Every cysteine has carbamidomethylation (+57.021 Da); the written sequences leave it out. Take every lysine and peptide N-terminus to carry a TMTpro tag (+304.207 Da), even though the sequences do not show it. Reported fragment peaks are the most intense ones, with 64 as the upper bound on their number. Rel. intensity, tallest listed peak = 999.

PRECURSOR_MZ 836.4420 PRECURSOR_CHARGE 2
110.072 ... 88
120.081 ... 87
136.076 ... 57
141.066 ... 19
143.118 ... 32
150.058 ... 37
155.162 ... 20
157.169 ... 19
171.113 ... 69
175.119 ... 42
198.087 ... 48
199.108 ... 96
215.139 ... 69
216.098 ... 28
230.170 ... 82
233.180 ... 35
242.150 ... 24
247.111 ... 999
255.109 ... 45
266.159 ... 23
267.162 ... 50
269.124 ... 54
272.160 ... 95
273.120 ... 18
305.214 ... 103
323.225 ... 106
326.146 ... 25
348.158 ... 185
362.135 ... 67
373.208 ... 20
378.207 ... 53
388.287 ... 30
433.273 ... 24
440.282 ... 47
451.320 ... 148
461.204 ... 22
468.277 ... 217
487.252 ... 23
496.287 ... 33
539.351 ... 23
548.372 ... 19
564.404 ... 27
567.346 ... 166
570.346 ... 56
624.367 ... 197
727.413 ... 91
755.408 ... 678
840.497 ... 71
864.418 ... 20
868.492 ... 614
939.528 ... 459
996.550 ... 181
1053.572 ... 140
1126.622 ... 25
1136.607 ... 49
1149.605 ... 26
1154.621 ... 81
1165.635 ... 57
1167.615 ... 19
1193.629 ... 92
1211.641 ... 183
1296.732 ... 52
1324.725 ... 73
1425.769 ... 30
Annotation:
ion	m/z
immonium Y	136.076
GI-28 internal	143.118
y1	150.058
GI internal	171.113
GGT-18 internal	198.087
TP internal	199.108
IT internal	215.139
GGT internal	216.098
IAG internal	242.150
y2	247.111
TGI internal	272.160
GGTG internal	273.120
intact tag	305.214
y3	348.158
TGIT internal	373.208
a1	440.282
b1	468.277
a2	539.351
b2	567.346
b3	624.367
a4	727.413
b4	755.408
a5	840.497
b5	868.492
b6	939.528
b7	996.550
b8	1053.572
a9	1126.622
b9-18	1136.607
b9	1154.621
b10-18	1193.629
b10	1211.641
a11	1296.732
b11	1324.725
b12	1425.769
Interpretation: YVGMIAGGTGITPM
Conf.: high
Modifications: only the fixed ones | Monoisotopic mass: 1670.8696 Da | Precursor error: -0.1 ppm | Matched intensity: 80% | Backbone bonds with an ion: 13 of 13 | Termini: one end was not made by the enzyme | Stretches of unproven order: none

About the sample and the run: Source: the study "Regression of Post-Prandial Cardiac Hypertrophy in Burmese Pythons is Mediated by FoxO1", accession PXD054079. Sample from Python bivittatus. Sample details: material: heart ventricle tissue; mixed: pooled feeding timepoints (TMT multiplex). The digest was prepared with trypsin. The instrument in this experiment was Q Exactive HF-X. Processing: isotope clusters collapsed and converted to charge 1; other peaks left as measured.